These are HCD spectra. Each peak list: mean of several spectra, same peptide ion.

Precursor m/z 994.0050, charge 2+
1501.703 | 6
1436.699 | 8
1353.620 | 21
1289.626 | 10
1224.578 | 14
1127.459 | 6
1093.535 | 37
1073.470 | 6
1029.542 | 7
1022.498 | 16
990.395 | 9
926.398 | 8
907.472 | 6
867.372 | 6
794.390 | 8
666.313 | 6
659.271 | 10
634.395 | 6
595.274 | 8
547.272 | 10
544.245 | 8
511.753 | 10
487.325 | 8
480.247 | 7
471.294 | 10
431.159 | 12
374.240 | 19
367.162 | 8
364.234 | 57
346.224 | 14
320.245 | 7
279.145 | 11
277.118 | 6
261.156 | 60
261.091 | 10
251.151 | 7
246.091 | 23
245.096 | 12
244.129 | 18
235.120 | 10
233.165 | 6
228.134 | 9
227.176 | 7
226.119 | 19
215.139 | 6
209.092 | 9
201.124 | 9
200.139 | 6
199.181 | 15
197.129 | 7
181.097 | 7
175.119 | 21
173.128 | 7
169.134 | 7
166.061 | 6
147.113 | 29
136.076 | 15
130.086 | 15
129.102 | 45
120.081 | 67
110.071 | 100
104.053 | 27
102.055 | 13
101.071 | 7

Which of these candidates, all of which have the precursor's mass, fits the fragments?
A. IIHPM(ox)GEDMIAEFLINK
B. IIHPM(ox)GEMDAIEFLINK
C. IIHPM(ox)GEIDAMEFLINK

Result: C, IIHPM(ox)GEIDAMEFLINK. How many b and y ions does each candidate match? 10 for A, 10 for B and 15 for C.

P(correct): 0.99
Explained peaks: 102.055 is immonium E | 104.053 is immonium M | 110.071 is immonium H | 120.081 is immonium F | 129.102 is y1-H2O | 130.086 is y1-NH3 | 147.113 is y1 | 199.181 is a2 | 200.139 is internal IN-CO | 227.176 is b2 | 228.134 is internal IN | 235.120 is internal HP | 244.129 is y2-NH3 | 245.096 is internal PM(ox) | 251.151 is internal IH | 261.091 is internal ME | 261.156 is y2 | 277.118 is internal EF | 346.224 is b3-H2O | 364.234 is b3 | 374.240 is y3 | 431.159 is internal PM(ox)GE | 487.325 is y4 | 511.753 is b9++ | 544.245 is internal PM(ox)GEI | 547.272 is b10++ | 634.395 is y5 | 659.271 is internal PM(ox)GEID | 794.390 is b7 | 907.472 is b8 | 1022.498 is b9 | 1029.542 is b10-CH4SO | 1093.535 is b10 | 1224.578 is b11 | 1289.626 is b12-CH4SO | 1353.620 is b12 | 1436.699 is b13-CH4SO